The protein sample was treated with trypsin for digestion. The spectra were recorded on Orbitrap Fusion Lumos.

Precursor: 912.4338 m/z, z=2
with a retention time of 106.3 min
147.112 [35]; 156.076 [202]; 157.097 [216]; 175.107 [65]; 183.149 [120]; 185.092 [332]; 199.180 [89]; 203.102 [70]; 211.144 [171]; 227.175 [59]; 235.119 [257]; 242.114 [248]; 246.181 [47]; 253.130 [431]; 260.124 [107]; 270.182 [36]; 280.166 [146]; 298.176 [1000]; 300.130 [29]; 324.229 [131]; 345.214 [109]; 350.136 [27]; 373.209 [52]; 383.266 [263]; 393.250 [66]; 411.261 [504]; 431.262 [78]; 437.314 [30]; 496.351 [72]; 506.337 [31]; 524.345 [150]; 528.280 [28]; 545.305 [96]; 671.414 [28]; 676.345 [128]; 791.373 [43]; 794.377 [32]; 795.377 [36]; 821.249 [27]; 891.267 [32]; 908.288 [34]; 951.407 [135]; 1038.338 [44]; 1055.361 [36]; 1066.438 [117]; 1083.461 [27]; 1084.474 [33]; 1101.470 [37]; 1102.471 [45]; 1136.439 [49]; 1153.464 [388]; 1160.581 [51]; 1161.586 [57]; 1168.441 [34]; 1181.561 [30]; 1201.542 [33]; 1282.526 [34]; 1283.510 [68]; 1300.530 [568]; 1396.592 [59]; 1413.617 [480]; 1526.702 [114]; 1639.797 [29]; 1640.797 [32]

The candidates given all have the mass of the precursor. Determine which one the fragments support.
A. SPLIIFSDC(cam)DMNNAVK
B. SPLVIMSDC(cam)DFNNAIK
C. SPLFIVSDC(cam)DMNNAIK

Chosen: A (SPLIIFSDC(cam)DMNNAVK). Matched fragment ions of the b and y series: 18 for A, 5 for B and 5 for C.

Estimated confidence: very high
Fragment annotation: 147.112 (y(1)), 246.181 (y(2)), 431.262 (y(4)), 545.305 (y(5)), 676.345 (y(6)), 791.373 (y(7)), 951.407 (y(8)), 1066.438 (y(9)), 1153.464 (y(10)), 1300.530 (y(11)), 1413.617 (y(12)), 1526.702 (y(13)), 1639.797 (y(14)), 185.092 (b(2)), 298.176 (b(3)), 411.261 (b(4)), 524.345 (b(5)), 671.414 (b(6)), 528.280 (y(5)-17), 1136.439 (y(10)-17), 1282.526 (y(11)-18), 1283.510 (y(11)-17), 1396.592 (y(12)-17), 280.166 (b(3)-18), 393.250 (b(4)-18), 506.337 (b(5)-18), 157.097 (a(2)), 270.182 (a(3)), 383.266 (a(4)), 496.351 (a(5)), 183.149 (internal-PL-28), 199.180 (internal-LI-28), 211.144 (internal-PL), 227.175 (internal-LI), 300.130 (internal-NNA), 324.229 (internal-PLI), 350.136 (internal-FSD), 437.314 (internal-PLII), 1640.797 (y(14) iso1)